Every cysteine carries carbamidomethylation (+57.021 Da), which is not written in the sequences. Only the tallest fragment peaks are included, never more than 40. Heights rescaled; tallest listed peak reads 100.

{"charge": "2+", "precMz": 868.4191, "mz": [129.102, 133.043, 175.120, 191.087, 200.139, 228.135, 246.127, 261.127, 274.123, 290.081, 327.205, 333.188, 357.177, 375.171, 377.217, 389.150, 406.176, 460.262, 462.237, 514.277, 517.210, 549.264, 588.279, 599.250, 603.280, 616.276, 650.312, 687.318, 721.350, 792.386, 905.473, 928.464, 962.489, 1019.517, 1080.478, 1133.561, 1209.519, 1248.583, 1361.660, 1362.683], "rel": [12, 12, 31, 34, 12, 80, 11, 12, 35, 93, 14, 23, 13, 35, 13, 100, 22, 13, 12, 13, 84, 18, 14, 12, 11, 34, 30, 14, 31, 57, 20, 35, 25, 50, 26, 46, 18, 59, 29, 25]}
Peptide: AGVM(ox)LDNGGLAATSEGTR - confident, 99%
Calculated mass: 1734.8207 Da
Explained intensity: 50%
Bond coverage: 14 of 17
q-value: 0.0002
Organism: Streptomyces rimosus
Precursor neutral mass: 1734.824 Da
Order not fixed by the main ion series: A1-V3, G16-T17
Interpreted peaks:
ion	m/z
y1+	175.12
y3+	333.19
y4+	462.24
y5+	549.26
y6+	650.31
y7+	721.35
y8+	792.39
y9+	905.47
y10+	962.49
y11+	1019.52
y12+	1133.56
y13+	1248.58
y14+	1361.66
b3+	228.14
b4+	375.17
b6+	603.28
y13-NH3++	616.28
a3+	200.14
M(ox)L internal	261.13

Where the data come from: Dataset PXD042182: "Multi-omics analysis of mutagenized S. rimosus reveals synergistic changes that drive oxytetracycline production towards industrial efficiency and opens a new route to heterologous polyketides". Organism of origin: Streptomyces rimosus subsp. rimosus. Enzyme used for proteolysis: trypsin. The mass spectrometer was Q Exactive HF. Charge deconvolution was applied to those fragments whose charge was readable.